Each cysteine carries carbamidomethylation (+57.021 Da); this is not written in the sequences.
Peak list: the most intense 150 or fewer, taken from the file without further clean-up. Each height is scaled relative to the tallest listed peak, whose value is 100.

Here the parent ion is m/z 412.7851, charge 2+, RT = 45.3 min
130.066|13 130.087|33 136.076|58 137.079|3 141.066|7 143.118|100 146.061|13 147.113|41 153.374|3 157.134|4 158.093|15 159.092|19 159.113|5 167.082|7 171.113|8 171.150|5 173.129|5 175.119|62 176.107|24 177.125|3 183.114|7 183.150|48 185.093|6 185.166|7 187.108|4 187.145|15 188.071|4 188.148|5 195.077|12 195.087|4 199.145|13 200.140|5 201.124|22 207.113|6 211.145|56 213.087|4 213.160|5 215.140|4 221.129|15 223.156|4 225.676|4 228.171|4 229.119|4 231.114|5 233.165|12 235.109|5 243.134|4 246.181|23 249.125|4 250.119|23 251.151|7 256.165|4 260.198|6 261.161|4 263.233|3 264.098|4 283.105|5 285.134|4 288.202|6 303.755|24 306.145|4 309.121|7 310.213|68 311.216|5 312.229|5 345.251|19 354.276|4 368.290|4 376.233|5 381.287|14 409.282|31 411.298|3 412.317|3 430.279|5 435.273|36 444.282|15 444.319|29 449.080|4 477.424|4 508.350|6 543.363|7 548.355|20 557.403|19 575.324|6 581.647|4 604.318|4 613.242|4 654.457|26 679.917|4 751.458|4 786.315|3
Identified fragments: 147.113 y1, 246.181 y2, 345.251 y3, 444.319 y4, 557.403 y5, 654.457 y6, 171.113 b2, 130.087 y1-NH3, 228.171 y2-H2O, 143.118 a2, 310.213 PLV internal, 312.229 LVV internal, 409.282 PLVV internal, 411.298 LVVV internal, 508.350 PLVVV internal, 311.216 PLV internal isotope
Ranked matches:
1. GIPLVVVK: 99%
Formula: C40H73N9O9
Monoisotopic mass: 823.5531 Da
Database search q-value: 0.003
Protein match: Aminopeptidase (ERAP2, F6RHC5)
Residues: 546-553
Residues whose order the peaks leave open: G1-I2

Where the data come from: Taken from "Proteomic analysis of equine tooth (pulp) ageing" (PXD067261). The sample under study is from Equus caballus. Peptides were generated by digestion with trypsin. Mass spectrometer used: Q Exactive HF.